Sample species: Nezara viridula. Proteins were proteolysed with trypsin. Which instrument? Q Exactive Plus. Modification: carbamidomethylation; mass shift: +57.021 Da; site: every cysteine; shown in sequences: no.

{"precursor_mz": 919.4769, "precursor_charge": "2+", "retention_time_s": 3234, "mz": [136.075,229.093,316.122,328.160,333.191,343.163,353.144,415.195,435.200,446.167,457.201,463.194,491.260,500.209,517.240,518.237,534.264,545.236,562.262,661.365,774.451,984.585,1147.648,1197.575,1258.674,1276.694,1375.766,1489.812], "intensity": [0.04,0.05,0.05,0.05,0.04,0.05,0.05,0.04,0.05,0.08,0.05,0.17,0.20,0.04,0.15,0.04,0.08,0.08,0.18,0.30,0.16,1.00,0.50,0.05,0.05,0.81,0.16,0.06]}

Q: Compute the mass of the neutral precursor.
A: The m/z less the proton mass (1.00728), all multiplied by 2, is 1836.939 Da.

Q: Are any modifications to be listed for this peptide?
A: No, there is none to report.

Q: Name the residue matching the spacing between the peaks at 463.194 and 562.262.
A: With a residue mass of 99.068, valine (V) matches the gap of 99.068.

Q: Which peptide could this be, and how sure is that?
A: FSNNVEYPLLGLGTWK (confidence 99%)

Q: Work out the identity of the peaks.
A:
136.075 Y immonium
229.093 NN internal
328.160 NNV internal
333.191 y(2)+
343.163 NVE internal
415.195 SNNV internal
435.200 a(4)+
446.167 b(4)-NH3+
457.201 NNVE internal
463.194 b(4)+
491.260 y(4)+
534.264 a(5)+
545.236 b(5)-NH3+
562.262 b(5)+
661.365 y(6)+
774.451 y(7)+
984.585 y(9)+
1147.648 y(10)+
1258.674 y(11)-H2O+
1276.694 y(11)+
1375.766 y(12)+
1489.812 y(13)+

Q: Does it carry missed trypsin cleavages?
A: It has none.